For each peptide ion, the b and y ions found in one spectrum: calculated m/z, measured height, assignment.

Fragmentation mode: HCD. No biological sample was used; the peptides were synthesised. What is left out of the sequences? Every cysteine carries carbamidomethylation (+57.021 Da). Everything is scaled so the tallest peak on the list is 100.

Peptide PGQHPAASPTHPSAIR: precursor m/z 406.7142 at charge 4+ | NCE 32
[155.081:3] = b2
[175.119:15] = y1
[210.603:7] = b4^2
[259.130:5] = b5^2
[272.166:58] = y5^2
[283.140:18] = b3
[288.203:1] = y2
[294.648:8] = b6^2
[330.167:2] = b7^2
[340.696:7] = y6^2
[359.240:7] = y3
[361.177:5] = b11^3
[373.683:8] = b8^2
[391.219:3] = y7^2
[402.219:32] = y12^3
[420.199:34] = b4
[422.209:4] = b9^2
[422.539:1] = b13^3
[439.746:21] = y8^2
[446.218:1] = b14^3
[446.272:24] = y4
[447.906:3] = y13^3
[472.733:5] = b10^2
[483.262:13] = y9^2
[509.599:13] = y15^3
[517.252:1] = b5
[518.780:15] = y10^2
[541.262:1] = b11^2
[543.325:100] = y5
[554.299:20] = y11^2
[588.289:1] = b6
[602.825:18] = y12^2
[659.326:5] = b7
[668.823:1] = b14^2
[671.355:1] = y13^2
[680.384:6] = y6
[746.358:12] = b8
[781.432:4] = y7
[843.411:1] = b9
[878.484:10] = y8
[944.458:4] = b10
[965.516:2] = y9
[1036.553:1] = y10
[1107.591:1] = y11

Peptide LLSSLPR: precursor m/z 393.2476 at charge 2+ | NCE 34
[175.119:24] = y1
[236.648:1] = y4^2
[272.172:38] = y2
[280.164:1] = y5^2
[314.207:7] = b3
[336.706:5] = y6^2
[401.239:8] = b4
[472.288:80] = y4
[514.324:2] = b5
[672.404:100] = y6

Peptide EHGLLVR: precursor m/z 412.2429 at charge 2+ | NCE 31
[175.119:28] = y1
[267.109:26] = b2
[274.187:11] = y2
[324.130:5] = b3
[347.722:45] = y6^2
[387.271:19] = y3
[437.214:2] = b4
[500.355:11] = y4
[550.298:2] = b5
[557.377:100] = y5
[649.367:1] = b6
[694.436:2] = y6